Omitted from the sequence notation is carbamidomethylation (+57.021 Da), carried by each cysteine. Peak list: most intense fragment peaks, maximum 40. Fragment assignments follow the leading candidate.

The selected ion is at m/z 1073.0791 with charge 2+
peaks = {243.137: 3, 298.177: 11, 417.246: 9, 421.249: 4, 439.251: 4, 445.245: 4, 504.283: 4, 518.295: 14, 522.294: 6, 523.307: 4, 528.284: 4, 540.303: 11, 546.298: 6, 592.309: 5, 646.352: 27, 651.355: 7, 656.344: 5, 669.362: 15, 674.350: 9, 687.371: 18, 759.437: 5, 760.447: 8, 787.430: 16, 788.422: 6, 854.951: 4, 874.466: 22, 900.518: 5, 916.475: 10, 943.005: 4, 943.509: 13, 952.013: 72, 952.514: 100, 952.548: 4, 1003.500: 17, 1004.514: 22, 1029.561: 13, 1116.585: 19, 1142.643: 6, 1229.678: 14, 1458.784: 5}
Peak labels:
y3+ +IER: 417.246
y4+ +T: 518.295
y5+ +Q: 646.352
y6+ +I: 759.437
y7+ +D: 874.466
y8+ +E: 1003.500
y9+ +L: 1116.585
y10+ +L: 1229.678
y12+ +TQ: 1458.784
y16++: 952.013
b2+ +EI: 243.137
b4+ +PV: 439.251
b5+ +T: 540.303
b6+ +F: 687.371
b7+ +T: 788.422
b8+ +Q: 916.475
b9+ +L: 1029.561
b10+ +L: 1142.643
y16-H2O++: 943.005
y16-NH3++: 943.509
b4-H2O+: 421.249
b5-H2O+: 522.294
b6-H2O+: 669.362
int PVT: 298.177
int PVTF: 445.245
int PVTFTQ: 674.350
y16++ 13C: 952.514
Best candidate: EIPVTFTQLLEDIQTIER (confident, 99%)
Theoretical neutral mass: 2144.1365 Da; Mass error: +3.3 ppm; Intensity explained: 82%; Backbone bonds with an ion: 13 of 17; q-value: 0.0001; Observed mass: 2144.144 Da; Residues whose order the peaks leave open: E1-I2, P3-V4, I16-R18

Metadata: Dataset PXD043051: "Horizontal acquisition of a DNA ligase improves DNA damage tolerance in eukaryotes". The specimen is from Adineta vaga. Sample details: material: whole animal soluble protein extract. For digestion, trypsin was used. Analysis was carried out on timsTOF Pro.